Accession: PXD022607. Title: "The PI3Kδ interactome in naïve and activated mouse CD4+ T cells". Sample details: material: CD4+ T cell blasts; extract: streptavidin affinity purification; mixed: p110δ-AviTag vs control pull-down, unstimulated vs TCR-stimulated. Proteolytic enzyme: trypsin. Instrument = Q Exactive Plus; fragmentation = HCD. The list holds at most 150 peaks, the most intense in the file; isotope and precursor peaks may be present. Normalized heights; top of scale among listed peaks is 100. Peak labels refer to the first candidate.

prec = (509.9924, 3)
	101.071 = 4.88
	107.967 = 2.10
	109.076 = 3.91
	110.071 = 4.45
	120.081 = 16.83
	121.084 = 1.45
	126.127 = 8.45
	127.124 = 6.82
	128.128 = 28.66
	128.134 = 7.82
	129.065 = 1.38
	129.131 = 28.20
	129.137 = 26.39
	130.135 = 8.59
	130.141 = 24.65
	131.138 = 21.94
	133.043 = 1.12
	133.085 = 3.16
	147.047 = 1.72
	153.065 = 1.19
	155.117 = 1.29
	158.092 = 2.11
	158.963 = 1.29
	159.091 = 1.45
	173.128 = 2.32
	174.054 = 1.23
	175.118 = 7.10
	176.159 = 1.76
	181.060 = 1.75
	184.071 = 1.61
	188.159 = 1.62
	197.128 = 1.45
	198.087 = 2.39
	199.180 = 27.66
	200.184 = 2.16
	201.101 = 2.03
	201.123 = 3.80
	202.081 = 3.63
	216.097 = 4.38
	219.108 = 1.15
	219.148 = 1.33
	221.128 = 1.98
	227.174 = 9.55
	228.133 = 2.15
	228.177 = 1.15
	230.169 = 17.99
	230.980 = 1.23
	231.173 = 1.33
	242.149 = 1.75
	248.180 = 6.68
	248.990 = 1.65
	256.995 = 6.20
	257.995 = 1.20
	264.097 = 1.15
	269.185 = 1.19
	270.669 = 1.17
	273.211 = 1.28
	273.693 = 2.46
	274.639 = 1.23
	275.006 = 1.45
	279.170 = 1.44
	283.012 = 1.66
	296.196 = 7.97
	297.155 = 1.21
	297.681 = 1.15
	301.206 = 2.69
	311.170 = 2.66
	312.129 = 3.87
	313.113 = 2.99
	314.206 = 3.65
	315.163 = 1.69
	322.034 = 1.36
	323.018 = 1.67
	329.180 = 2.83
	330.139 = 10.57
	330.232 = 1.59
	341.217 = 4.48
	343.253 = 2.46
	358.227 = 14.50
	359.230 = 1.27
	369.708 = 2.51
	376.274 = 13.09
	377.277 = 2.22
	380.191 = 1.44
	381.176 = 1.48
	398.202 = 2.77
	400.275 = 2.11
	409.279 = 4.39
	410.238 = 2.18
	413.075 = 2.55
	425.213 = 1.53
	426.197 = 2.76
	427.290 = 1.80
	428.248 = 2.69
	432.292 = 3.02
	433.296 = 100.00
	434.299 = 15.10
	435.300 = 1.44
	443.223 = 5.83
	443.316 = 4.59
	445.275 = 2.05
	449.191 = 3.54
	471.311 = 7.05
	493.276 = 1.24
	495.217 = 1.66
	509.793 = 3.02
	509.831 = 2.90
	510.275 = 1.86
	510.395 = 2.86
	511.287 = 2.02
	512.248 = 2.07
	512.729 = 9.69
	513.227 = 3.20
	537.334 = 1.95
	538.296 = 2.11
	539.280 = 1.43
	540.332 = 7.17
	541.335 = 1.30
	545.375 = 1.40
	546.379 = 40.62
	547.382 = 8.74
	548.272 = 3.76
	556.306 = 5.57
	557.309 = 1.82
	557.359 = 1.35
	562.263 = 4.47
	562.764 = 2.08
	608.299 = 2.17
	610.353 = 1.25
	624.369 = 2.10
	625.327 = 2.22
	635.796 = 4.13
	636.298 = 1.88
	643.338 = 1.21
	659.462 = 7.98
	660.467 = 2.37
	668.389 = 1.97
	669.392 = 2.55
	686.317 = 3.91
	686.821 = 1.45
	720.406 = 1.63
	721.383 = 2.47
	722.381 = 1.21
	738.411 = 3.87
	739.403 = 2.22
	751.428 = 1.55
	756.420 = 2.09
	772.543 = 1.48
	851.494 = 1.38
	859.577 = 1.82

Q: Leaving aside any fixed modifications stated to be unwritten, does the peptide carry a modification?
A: Yes, the peptide has a TMT 6/10/11-plex tag on K12.

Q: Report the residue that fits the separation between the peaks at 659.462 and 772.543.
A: That is a gap of 113.081, so it matches leucine or isoleucine (L/I) (residue mass 113.084).

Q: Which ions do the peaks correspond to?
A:
376.274	y1
433.296	y2
546.379	y3
273.693	y3^2
659.462	y4
330.232	y4^2
772.543	y5
859.577	y6
227.174	b2
341.217	b3
428.248	b4
556.306	b5
669.392	b6
756.420	b7
410.238	b4-H2O
538.296	b5-H2O
539.280	b5-NH3
738.411	b7-H2O
851.494	b8-H2O
199.180	a2
173.128	internal IS-CO
184.071	internal NS-H2O
198.087	internal SQ-H2O
201.123	internal IS
202.081	internal NS
216.097	internal SQ
228.133	internal IN
242.149	internal QI
296.196	internal ISL-H2O
297.155	internal INS-H2O
311.170	internal SQI-H2O
312.129	internal NSQ-H2O
314.206	internal ISL
315.163	internal INS
329.180	internal SQI
330.139	internal NSQ
427.290	internal ISLL
443.223	internal INSQ
101.071	Q immonium
230.169	cleaved tag
126.127	reporter
127.124	reporter
128.128	reporter
128.134	reporter
129.131	reporter
129.137	reporter
130.135	reporter
130.141	reporter
131.138	reporter
200.184	a2+i
228.177	b2+i
231.173	cleaved tag+i
377.277	y1+i
434.299	y2+i
435.300	y2+2i
547.382	y3+i
557.309	b5+i
660.467	y4+i

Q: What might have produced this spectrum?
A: LINSQISLLIGK[TMT6plex] [high, 99%]

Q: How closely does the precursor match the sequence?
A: Error -2.9 ppm vs. calculated m/z 509.9939.

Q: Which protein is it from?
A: Phosphatidylinositol 4,5-bisphosphate 3-kinase catalytic subunit delta isoform (Pik3cd, O35904), residues 112 to 123.

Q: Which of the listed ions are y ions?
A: y1, y2, y3, y4, y5 and y6.

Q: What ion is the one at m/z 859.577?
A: mz=859.577; ion=y6; description=the last 6 residues (SLLIGK), charge 1+